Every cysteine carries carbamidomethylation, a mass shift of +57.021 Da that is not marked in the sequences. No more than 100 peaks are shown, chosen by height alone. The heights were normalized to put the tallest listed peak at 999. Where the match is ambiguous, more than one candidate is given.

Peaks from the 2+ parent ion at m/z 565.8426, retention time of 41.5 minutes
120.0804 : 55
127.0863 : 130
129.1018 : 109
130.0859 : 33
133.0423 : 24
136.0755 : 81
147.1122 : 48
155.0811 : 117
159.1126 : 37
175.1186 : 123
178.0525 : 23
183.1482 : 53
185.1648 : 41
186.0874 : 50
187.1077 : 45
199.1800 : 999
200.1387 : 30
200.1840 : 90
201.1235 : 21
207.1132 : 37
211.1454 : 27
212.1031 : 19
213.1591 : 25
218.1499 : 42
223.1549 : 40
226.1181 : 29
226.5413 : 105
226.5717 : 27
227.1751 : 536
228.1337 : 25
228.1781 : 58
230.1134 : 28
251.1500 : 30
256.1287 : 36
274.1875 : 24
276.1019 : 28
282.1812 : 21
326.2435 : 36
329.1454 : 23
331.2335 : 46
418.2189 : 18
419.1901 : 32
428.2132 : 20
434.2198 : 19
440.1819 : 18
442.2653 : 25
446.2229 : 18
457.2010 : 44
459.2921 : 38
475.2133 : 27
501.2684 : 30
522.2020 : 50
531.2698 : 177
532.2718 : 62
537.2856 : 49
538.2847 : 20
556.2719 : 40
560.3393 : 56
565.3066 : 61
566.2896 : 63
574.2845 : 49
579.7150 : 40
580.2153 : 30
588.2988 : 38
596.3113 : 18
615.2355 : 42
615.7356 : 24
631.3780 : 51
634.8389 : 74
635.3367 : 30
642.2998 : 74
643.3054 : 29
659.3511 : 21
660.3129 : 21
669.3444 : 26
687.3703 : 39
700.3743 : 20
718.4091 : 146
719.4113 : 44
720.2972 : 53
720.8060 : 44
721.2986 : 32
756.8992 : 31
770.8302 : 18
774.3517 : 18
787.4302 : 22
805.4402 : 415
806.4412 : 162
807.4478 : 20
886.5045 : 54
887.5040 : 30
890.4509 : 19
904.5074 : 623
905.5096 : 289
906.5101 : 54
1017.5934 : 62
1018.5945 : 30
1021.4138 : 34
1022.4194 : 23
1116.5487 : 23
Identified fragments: 147.1122 is y1 +K | 218.1499 is y2 +A | 331.2335 is y3 +I | 459.2921 is y4 +Q | 560.3393 is y5 +T | 631.3780 is y6 +A | 718.4091 is y7 +S | 805.4402 is y8 +S | 904.5074 is y9 +V | 1017.5934 is y10 +I | 227.1751 is b2 +II | 326.2435 is b3 +V | 129.1018 is y1-18 | 130.0859 is y1-17 | 200.1387 is y2-18 | 201.1235 is y2-17 | 442.2653 is y4-17 | 787.4302 is y8-18 | 886.5045 is y9-18 | 199.1800 is a2 | 159.1126 is int(VS-28) | 185.1648 is int(IV-28) | 187.1077 is int(VS) | 212.1031 is int(TQ-18) | 213.1591 is int(IV) | 230.1134 is int(TQ) | 200.1840 is a2 13C | 228.1781 is b2 13C | 719.4113 is y7 13C | 806.4412 is y8 13C | 807.4478 is y8 13C2 | 887.5040 is y9-18 13C | 905.5096 is y9 13C | 906.5101 is y9 13C2 | 1018.5945 is y10 13C
Shortlist: {"IIVSSATQIAK": 0.99}
Mods: none | Precursor error: -0.0 ppm | Matched intensity: 62% | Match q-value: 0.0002 | Protein match: Sodium:calcium antiporter (CBS1_09505, A0ABX5QU10) | Location: 192-202 | Protein's organism: Fervidobacterium changbaicum | Observed mass: 1129.671 Da

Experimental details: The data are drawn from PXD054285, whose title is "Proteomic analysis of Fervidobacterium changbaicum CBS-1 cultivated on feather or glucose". Species sampled: Fervidobacterium changbaicum. Experimental condition: strain: CBS-1; genome: CP026721. Cleavage enzyme: trypsin. Instrument used: Orbitrap Exploris 480.